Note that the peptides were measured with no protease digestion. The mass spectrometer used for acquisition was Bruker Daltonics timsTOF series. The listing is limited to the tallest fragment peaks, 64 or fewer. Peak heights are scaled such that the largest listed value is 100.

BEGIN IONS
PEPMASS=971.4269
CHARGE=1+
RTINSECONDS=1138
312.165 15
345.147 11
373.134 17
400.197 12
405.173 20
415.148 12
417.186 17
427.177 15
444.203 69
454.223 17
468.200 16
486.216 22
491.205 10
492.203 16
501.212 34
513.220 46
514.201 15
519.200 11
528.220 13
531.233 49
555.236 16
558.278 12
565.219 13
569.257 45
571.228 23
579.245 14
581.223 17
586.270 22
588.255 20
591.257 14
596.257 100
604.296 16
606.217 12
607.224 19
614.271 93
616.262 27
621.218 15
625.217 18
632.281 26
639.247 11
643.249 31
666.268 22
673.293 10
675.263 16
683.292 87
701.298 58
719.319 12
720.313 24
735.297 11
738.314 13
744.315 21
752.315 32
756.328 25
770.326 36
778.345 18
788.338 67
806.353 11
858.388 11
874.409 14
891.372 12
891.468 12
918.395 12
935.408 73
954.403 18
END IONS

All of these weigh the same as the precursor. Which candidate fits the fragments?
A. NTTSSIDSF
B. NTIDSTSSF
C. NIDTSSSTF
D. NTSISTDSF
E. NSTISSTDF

Choose B, NTIDSTSSF.

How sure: 99%
Ion assignments:
- 417.186: int. TIDS
- 427.177: b4-17
- 444.203: b4
- 513.220: b5-18
- 514.201: b5-17
- 528.220: y5
- 531.233: b5
- 614.271: b6-18
- 632.281: b6
- 643.249: y6
- 701.298: b7-18
- 719.319: b7
- 738.314: y7-18
- 756.328: y7
- 778.345: a8
- 788.338: b8-18
- 806.353: b8
- 954.403: parent-17